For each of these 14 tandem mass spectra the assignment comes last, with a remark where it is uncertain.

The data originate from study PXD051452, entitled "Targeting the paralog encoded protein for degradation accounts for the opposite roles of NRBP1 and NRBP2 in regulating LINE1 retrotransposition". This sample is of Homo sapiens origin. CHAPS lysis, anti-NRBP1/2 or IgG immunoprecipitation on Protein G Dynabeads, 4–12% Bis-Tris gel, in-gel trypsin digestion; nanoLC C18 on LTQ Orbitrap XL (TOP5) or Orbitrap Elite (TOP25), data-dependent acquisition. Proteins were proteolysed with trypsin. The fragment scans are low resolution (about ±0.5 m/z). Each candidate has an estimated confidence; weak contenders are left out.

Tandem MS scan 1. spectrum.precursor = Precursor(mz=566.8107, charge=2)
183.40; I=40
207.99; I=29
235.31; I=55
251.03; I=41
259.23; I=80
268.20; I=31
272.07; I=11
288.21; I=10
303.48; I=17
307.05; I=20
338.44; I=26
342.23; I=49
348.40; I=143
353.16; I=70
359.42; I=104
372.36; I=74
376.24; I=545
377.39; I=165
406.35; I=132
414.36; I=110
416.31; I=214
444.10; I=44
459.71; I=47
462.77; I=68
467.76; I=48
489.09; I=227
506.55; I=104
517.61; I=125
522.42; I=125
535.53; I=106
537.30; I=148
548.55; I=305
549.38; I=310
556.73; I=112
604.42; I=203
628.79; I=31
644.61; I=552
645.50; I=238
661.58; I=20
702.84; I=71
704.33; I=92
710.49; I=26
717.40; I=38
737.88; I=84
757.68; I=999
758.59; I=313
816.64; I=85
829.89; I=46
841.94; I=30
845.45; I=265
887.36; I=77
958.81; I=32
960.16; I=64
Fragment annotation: y(2)+ = 288.21 | a(2)+ = 348.40 | b(2)+ = 376.24 | b(2)+ isotope = 377.39 | y(3)+ = 416.31 | b(3)+ = 489.09 | b(4)+ = 604.42 | y(5)+ = 644.61 | y(5)+ isotope = 645.50 | b(5)+ = 717.40 | y(6)+ = 757.68 | y(6)+ isotope = 758.59 | b(6)+ = 845.45
Interpretation: [Delta:H(2)C(2)]-YWIDIQLR
Probability correct: 0.85

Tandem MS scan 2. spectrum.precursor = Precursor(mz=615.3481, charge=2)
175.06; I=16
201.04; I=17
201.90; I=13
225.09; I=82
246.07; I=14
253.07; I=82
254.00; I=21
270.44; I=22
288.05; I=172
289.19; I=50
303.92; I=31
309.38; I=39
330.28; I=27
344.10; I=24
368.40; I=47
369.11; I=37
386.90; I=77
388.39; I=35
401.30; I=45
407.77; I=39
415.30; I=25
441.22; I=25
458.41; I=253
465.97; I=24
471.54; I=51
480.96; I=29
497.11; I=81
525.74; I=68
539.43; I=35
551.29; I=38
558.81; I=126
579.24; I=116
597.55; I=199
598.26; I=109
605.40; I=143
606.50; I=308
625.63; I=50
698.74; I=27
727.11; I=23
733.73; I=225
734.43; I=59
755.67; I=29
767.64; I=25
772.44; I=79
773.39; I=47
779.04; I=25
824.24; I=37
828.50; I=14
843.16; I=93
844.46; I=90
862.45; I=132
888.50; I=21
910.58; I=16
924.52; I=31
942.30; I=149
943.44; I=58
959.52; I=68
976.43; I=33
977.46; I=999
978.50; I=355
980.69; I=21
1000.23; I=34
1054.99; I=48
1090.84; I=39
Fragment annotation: y(1)+ = 175.06 | a(2)+ = 225.09 | b(2)+ = 253.07 | y(2)+ = 288.05 | y(3)-H2O+ = 369.11 | y(4)-NH3+ = 441.22 | y(4)+ = 458.41 | b(4)+ = 497.11 | y(5)+ = 605.40 | prec-H2O++ = 606.50 | b(6)+ = 772.44 | b(6)+ isotope = 773.39 | b(7)+ = 843.16 | y(7)-H2O+ = 844.46 | y(7)+ = 862.45 | b(8)-H2O+ = 924.52 | b(8)+ = 942.30 | b(8)+ isotope = 943.44 | y(8)-H2O+ = 959.52 | y(8)+ = 977.46 | y(8)+ isotope = 978.50
Interpretation: [Delta:H(2)C(2)]-LLDEQFAVLR
Probability correct: 0.75

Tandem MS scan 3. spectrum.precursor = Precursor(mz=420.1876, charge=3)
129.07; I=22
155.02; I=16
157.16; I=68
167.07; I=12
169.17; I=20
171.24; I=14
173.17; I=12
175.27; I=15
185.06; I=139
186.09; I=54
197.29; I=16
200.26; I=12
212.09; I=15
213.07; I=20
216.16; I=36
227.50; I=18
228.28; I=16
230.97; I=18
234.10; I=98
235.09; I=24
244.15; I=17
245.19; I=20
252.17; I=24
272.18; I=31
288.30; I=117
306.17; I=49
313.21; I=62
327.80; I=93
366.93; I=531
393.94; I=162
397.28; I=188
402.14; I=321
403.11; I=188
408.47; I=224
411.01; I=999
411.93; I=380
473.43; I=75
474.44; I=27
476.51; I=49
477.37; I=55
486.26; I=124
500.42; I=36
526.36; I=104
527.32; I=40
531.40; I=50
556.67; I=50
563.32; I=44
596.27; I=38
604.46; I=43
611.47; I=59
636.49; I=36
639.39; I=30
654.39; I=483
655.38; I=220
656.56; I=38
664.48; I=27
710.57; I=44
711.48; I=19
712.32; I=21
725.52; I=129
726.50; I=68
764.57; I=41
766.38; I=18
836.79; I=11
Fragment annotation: y(1)-H2O+ = 157.16 | b(2)-H2O+ = 234.10 | b(2)+ = 252.17 | y(2)+ = 288.30 | b(6)++ = 393.94 | y(4)+ = 473.43 | y(4)+ isotope = 474.44 | b(8)++ = 486.26 | b(5)+ = 639.39
Interpretation: NHEEEM[Oxidation]NALR
Probability correct: 0.20
Not ruled out: NH[Oxidation]EEEMNALR (0.10)

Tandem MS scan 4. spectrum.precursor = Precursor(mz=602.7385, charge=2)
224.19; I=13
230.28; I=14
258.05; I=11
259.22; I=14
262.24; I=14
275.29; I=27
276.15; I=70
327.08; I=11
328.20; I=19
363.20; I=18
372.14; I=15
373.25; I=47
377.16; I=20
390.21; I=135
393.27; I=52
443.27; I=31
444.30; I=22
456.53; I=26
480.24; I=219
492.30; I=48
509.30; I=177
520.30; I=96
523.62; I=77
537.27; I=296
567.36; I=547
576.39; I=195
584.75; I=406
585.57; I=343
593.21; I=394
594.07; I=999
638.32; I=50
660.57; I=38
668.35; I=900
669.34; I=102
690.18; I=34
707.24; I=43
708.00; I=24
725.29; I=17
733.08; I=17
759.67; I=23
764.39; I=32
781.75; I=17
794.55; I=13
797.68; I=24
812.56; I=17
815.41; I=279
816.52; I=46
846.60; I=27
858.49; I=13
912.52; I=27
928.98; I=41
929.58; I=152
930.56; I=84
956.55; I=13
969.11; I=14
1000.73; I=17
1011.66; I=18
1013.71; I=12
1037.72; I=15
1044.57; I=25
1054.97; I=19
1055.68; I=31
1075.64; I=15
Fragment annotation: y(4)-H2O++ = 275.29 | b(2)+ = 276.15 | b(3)-NH3+ = 373.25 | b(3)+ = 390.21 | y(2)+ = 393.27 | y(3)+ = 480.24 | a(4)+ = 509.30 | b(4)-NH3+ = 520.30 | b(4)+ = 537.27 | y(4)+ = 567.36 | prec-H2O++ = 594.07 | b(5)+ = 638.32 | y(5)+ = 668.35 | y(5)+ isotope = 669.34 | b(6)-H2O+ = 707.24 | b(6)+ = 725.29 | y(6)+ = 815.41 | y(6)+ isotope = 816.52 | y(7)-NH3+ = 912.52 | y(7)+ = 929.58 | y(7)+ isotope = 930.56 | y(8)+ = 1044.57
Interpretation: C[Carbamidomethyl]DNFTSSW[Dioxidation]R
Probability correct: 0.90

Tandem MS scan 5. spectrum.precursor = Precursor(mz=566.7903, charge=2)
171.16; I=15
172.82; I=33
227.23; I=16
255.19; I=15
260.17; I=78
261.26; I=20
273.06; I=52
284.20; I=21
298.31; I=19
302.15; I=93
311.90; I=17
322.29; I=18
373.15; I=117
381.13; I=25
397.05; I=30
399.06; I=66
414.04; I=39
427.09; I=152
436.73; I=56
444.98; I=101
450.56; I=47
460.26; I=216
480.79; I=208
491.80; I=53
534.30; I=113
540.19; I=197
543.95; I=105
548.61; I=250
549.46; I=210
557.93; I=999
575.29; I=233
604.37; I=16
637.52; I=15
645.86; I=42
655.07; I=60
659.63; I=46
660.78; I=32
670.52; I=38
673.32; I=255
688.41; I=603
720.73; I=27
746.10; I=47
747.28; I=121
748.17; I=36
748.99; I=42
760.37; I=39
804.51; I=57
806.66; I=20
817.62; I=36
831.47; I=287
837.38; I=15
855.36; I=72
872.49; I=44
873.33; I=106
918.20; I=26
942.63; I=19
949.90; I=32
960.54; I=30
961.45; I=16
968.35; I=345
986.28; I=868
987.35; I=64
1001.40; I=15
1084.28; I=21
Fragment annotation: b(2)+ = 172.82 | y(2)+ = 260.17 | b(3)-H2O+ = 284.20 | b(3)+ = 302.15 | y(3)+ = 373.15 | b(4)-H2O+ = 427.09 | b(4)+ = 444.98 | y(4)+ = 460.26 | y(8)++ = 480.79 | b(5)-H2O+ = 540.19 | prec-H2O++ = 557.93 | y(5)+ = 575.29 | b(6)-H2O+ = 655.07 | b(6)+ = 673.32 | y(6)+ = 688.41 | b(7)+ = 760.37 | y(7)+ = 831.47 | b(8)-H2O+ = 855.36 | b(8)+ = 873.33 | y(8)+ = 960.54 | y(8)+ isotope = 961.45 | b(9)-H2O+ = 968.35 | b(9)+ = 986.28 | b(9)+ isotope = 987.35
Interpretation: GDEE[Methyl]LDSLIK
Probability correct: 0.90

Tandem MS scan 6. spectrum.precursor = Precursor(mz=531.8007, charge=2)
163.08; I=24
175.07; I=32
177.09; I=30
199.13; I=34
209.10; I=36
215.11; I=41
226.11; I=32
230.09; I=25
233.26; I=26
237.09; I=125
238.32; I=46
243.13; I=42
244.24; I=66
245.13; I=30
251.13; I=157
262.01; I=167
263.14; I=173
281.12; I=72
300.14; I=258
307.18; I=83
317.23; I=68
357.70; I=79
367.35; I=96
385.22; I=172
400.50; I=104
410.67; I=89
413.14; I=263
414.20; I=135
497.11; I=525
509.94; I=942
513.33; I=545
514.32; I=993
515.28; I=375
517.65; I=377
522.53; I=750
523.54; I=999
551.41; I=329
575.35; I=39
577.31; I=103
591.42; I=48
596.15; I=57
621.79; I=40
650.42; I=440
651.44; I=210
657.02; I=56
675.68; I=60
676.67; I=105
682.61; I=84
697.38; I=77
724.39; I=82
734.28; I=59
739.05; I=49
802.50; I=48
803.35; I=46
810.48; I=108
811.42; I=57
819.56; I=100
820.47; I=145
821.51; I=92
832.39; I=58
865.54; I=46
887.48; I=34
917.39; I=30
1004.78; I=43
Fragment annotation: a(2)+ = 215.11 | b(2)+ = 243.13 | y(2)+ = 244.24 | b(3)+ = 300.14 | a(4)+ = 385.22 | y(8)++ or b(8)++ = 410.67 | b(4)+ = 413.14 | prec-H2O++ = 522.53 | y(5)+ = 551.41 | y(6)+ = 650.42 | y(6)+ isotope = 651.44 | b(7)+ = 682.61 | b(8)+ = 819.56 | y(8)+ = 820.47 | y(8)+ isotope = 821.51
Interpretation: [Delta:H(2)C(2)]-TDGLVAVHPK
Probability correct: 0.55

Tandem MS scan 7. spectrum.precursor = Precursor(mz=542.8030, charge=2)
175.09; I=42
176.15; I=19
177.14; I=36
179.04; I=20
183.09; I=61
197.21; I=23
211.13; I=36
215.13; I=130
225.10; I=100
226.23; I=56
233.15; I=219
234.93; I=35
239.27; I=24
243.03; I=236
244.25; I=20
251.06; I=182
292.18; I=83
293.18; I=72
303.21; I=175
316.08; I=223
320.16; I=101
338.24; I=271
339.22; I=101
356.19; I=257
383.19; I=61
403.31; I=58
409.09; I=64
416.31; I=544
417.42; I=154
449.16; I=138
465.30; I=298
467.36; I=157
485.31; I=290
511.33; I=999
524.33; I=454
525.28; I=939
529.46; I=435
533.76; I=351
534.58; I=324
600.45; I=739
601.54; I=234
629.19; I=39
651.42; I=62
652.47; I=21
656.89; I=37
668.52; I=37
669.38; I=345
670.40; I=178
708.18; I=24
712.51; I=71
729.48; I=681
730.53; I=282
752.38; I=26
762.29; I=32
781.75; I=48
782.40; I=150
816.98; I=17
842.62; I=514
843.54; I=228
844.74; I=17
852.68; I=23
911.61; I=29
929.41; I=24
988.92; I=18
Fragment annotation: y(1)+ = 175.09 | a(2)+ = 215.13 | b(2)-H2O+ = 225.10 | b(2)+ = 243.03 | y(2)+ = 303.21 | b(3)-H2O+ = 338.24 | b(3)+ = 356.19 | y(3)+ = 416.31 | y(3)+ isotope = 417.42 | y(8)++ = 465.30 | b(4)-H2O+ = 467.36 | b(4)+ = 485.31 | y(4)+ = 529.46 | prec-H2O++ = 533.76 | y(5)+ = 600.45 | y(5)+ isotope = 601.54 | b(6)-H2O+ = 651.42 | b(6)-H2O+ isotope = 652.47 | b(6)+ = 669.38 | b(6)+ isotope = 670.40 | y(6)-NH3+ = 712.51 | y(6)+ = 729.48 | y(6)+ isotope = 730.53 | b(7)+ = 782.40 | y(7)+ = 842.62 | y(7)+ isotope = 843.54 | y(8)-H2O+ = 911.61
Interpretation: [Delta:H(2)C(2)]-ESLEALLQR
Probability correct: 0.85

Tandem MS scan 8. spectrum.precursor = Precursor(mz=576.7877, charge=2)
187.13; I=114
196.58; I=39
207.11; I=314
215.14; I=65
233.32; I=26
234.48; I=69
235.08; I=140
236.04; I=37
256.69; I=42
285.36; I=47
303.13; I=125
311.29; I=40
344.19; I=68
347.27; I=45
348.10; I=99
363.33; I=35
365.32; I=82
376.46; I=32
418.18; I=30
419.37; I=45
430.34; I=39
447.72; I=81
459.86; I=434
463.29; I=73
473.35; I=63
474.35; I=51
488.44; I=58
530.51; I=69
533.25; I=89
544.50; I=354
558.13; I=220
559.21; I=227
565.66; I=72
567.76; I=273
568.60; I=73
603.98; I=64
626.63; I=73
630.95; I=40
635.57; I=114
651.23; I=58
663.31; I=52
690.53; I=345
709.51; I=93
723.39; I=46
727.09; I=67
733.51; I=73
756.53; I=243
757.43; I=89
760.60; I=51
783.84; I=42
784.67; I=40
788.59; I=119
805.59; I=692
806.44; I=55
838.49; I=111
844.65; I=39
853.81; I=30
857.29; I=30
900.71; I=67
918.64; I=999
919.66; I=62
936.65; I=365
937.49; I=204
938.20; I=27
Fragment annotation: a(2)+ = 207.11 | b(2)+ = 235.08 | y(2)-H2O+ = 347.27 | b(3)+ = 348.10 | y(2)+ = 365.32 | y(7)++ = 459.86 | b(4)+ = 463.29 | prec-H2O++ = 567.76 | y(5)+ = 690.53 | b(7)+ = 788.59 | y(6)+ = 805.59 | y(6)+ isotope = 806.44 | y(7)-H2O+ = 900.71 | y(7)+ = 918.64 | y(7)+ isotope = 919.66
Interpretation: SFLDDPIW[Trp->Kynurenin]R
Probability correct: 0.85

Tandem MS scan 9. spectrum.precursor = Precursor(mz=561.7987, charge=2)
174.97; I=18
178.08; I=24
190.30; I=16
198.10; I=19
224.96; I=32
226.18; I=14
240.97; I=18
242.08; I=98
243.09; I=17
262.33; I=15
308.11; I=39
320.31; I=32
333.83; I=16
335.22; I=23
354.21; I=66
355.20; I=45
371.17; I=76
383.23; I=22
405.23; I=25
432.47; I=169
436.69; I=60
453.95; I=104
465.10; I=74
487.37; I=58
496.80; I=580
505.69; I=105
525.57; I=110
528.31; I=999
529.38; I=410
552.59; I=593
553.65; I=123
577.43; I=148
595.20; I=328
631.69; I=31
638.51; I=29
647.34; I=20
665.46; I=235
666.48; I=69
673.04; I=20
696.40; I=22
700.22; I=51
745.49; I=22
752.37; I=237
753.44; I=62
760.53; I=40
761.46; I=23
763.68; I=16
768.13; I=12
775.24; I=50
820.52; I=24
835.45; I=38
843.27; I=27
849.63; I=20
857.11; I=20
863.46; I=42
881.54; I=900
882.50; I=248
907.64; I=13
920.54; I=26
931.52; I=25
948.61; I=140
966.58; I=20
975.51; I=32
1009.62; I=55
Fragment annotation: b(2)+ = 242.08 | b(3)-NH3+ = 354.21 | b(3)+ = 371.17 | y(7)-H2O++ = 432.47 | y(8)++ = 505.69 | y(4)+ = 528.31 | y(4)+ isotope = 529.38 | prec-H2O++ = 552.59 | b(5)-H2O+ = 577.43 | b(5)+ = 595.20 | y(5)+ = 665.46 | y(5)+ isotope = 666.48 | y(6)+ = 752.37 | y(6)+ isotope = 753.44 | b(7)+ = 835.45 | y(7)-H2O+ = 863.46 | y(7)+ = 881.54 | y(7)+ isotope = 882.50 | a(8)+ = 920.54 | b(8)-NH3+ = 931.52 | b(8)+ = 948.61 | y(8)+ = 1009.62
Interpretation: IQESHPE[Methyl]LR
Probability correct: 0.85

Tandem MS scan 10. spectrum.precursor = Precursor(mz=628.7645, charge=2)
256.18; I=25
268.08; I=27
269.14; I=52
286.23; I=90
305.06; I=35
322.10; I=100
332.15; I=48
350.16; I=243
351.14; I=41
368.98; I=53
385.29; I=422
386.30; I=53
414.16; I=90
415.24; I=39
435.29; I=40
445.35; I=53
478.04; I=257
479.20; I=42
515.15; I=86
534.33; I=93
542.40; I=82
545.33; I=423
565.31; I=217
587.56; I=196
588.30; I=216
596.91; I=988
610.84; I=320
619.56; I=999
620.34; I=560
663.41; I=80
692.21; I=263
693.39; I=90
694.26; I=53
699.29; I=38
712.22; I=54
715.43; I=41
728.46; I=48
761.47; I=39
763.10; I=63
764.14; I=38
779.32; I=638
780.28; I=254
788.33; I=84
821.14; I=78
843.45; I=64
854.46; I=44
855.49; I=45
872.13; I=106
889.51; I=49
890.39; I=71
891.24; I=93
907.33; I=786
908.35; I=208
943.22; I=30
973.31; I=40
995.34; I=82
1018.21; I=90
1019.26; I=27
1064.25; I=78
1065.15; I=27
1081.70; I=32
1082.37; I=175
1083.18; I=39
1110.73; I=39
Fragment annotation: a(2)+ = 322.10 | b(2)-H2O+ = 332.15 | b(2)+ = 350.16 | b(2)+ isotope = 351.14 | y(3)+ = 385.29 | y(3)+ isotope = 386.30 | b(3)+ = 478.04 | b(3)+ isotope = 479.20 | y(4)+ = 545.33 | b(4)+ = 565.31 | prec-H2O++ = 619.56 | y(5)+ = 692.21 | y(5)+ isotope = 693.39 | b(5)+ = 712.22 | y(6)+ = 779.32 | y(6)+ isotope = 780.28 | b(6)+ = 872.13 | y(7)-H2O+ = 889.51 | y(7)-NH3+ = 890.39 | y(7)+ = 907.33 | y(7)+ isotope = 908.35 | b(8)-H2O+ = 1064.25 | b(8)-H2O+ isotope = 1065.15 | b(8)+ = 1082.37 | b(8)+ isotope = 1083.18
Interpretation: M[Dioxidation]WQSM[Oxidation]C[Carbamidomethyl]PLR
Probability correct: 0.45
Not ruled out: MW[Dioxidation]QSM[Oxidation]C[Carbamidomethyl]PLR (0.40)

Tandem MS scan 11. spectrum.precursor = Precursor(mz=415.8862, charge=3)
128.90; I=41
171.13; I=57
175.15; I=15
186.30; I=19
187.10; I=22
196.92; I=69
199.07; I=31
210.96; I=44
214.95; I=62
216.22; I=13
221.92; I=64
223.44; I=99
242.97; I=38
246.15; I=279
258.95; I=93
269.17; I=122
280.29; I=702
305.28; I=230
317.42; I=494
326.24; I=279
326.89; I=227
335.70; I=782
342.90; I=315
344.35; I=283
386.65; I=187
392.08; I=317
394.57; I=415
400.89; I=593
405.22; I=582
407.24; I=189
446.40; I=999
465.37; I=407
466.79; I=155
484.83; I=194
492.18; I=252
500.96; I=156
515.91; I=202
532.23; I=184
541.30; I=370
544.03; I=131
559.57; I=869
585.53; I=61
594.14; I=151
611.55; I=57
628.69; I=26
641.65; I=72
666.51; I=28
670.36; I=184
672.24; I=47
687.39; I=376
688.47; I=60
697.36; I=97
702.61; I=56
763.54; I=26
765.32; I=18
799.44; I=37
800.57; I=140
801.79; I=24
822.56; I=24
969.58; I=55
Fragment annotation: no assignments
Interpretation: no reliable match

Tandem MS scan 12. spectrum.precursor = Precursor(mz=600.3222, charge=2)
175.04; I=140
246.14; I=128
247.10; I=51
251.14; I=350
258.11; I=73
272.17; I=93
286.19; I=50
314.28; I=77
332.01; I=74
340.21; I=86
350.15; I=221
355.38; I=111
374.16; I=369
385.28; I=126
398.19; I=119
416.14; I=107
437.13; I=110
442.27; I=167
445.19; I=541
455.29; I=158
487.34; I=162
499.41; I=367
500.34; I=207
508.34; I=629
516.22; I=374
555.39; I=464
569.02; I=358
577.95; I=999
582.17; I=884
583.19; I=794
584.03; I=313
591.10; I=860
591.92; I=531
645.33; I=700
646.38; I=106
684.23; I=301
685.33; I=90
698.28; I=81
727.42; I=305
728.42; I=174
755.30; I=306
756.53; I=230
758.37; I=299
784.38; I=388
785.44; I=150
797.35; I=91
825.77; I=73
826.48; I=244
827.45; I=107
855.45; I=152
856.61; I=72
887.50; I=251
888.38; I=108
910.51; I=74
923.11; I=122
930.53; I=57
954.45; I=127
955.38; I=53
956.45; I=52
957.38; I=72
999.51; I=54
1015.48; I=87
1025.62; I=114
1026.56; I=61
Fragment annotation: y(1)+ = 175.04 | y(2)+ = 246.14 | y(3)+ = 374.16 | b(4)+ = 442.27 | y(4)+ = 445.19 | y(9)++ = 508.34 | y(5)+ = 516.22 | b(5)+ = 555.39 | prec-H2O++ = 591.10 | y(6)+ = 645.33 | y(6)+ isotope = 646.38 | b(6)+ = 684.23 | b(6)+ isotope = 685.33 | b(7)+ = 755.30 | y(7)+ = 758.37 | b(8)+ = 826.48 | b(8)+ isotope = 827.45 | y(8)+ = 887.50 | y(8)+ isotope = 888.38 | b(9)+ = 954.45 | b(9)+ isotope = 955.38 | y(9)+ = 1015.48 | b(10)+ = 1025.62 | b(10)+ isotope = 1026.56
Interpretation: ALQELQ[Deamidated]AAQAR
Probability correct: 0.99

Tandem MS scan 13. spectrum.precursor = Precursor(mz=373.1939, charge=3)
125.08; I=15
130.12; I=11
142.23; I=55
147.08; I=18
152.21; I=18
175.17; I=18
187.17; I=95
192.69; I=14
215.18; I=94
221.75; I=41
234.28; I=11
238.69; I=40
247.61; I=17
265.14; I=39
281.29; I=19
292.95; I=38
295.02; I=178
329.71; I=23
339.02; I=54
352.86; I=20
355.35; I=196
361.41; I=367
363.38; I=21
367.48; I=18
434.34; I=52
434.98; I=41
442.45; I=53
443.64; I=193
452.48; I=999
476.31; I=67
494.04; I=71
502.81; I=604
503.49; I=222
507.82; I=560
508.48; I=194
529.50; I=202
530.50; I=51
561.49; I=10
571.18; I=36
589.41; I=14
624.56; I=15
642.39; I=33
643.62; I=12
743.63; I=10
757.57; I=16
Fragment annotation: y(9)++ = 494.04 | b(5)+ = 529.50 | b(5)+ isotope = 530.50
Interpretation: MRPGSM[Oxidation]GLPR
Probability correct: 0.15
Not ruled out: GEMPVQLTSR (0.10)

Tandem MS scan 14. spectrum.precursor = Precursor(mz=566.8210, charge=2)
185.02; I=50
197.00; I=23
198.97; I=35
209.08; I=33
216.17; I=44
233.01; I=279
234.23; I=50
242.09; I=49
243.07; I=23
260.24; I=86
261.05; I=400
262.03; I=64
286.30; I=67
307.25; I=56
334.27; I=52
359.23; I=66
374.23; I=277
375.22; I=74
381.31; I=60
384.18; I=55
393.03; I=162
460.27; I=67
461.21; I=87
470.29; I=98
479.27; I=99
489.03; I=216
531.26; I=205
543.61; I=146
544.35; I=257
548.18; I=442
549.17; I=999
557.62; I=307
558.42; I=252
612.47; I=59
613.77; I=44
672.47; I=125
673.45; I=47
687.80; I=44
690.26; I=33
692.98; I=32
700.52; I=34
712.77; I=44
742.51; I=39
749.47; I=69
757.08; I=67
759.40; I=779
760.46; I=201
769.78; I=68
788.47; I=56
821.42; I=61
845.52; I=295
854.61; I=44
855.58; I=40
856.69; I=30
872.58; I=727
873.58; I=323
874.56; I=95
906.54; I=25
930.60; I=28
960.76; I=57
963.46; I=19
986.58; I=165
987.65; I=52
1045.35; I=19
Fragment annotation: a(2)+ = 233.01 | y(2)+ = 260.24 | b(2)+ = 261.05 | y(3)+ = 359.23 | b(3)+ = 374.23 | b(3)+ isotope = 375.22 | b(4)+ = 461.21 | y(4)-NH3+ = 470.29 | y(5)+ = 544.35 | prec-H2O++ = 557.62 | y(6)+ = 672.47 | y(6)+ isotope = 673.45 | y(7)-NH3+ = 742.51 | y(7)+ = 759.40 | y(7)+ isotope = 760.46 | a(8)+ = 845.52 | y(8)-H2O+ = 854.61 | y(8)+ = 872.58 | y(8)+ isotope = 873.58 | b(9)+ = 986.58 | b(9)+ isotope = 987.65
Interpretation: [Delta:H(2)C(2)]-SFLSQGQVLK
Probability correct: 0.55